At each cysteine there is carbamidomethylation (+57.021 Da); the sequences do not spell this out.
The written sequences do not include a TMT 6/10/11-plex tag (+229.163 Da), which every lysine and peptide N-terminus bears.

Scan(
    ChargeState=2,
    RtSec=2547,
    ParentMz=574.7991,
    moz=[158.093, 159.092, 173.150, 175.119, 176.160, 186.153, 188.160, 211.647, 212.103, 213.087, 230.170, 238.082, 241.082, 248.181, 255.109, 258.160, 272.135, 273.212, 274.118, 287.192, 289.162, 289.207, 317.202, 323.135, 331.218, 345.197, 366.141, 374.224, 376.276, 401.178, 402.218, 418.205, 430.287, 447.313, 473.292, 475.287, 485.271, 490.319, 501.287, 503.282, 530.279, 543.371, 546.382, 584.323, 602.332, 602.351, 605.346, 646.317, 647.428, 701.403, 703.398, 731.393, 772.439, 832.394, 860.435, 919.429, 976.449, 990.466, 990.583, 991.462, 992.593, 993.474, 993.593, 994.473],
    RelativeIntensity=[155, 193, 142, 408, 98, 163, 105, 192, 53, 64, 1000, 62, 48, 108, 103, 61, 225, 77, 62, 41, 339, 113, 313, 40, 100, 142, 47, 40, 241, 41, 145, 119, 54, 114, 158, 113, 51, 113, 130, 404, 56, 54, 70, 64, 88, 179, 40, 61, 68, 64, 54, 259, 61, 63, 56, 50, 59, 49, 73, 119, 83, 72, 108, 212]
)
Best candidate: SWVEENR, probability 99%
Modified residues: only the fixed ones
Elemental formula: C47[13C]4H78N13[15N]O16
Error: +1.0 ppm
Intensity explained: 50%
Order not shown by the fragments: none
Peaks accounted for: y1-NH3 158.093; W immonium 159.092; y1 175.119; tag ion 230.170; y2-NH3 272.135; y2 289.162; a1 289.207; b1 317.202; y3-NH3 401.178; y3 418.205; a2 475.287; b2-H2O 485.271; b2 503.282; b3 602.351; y5 646.317; a4 703.398; b4 731.393; y6 832.394; b5 860.435
Probably mixed in: DGVTVAK (2+, m/z 574.36): y1 376.276; b2 402.218; y2 447.313; b3 501.287; y3 546.382; b4 602.332; y4 647.428; b5 701.403; b6 772.439

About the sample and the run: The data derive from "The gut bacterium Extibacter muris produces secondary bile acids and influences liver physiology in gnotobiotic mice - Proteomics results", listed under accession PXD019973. The sample under study is from Mus musculus. The digest was prepared with trypsin. The instrument in this experiment was Q Exactive HF.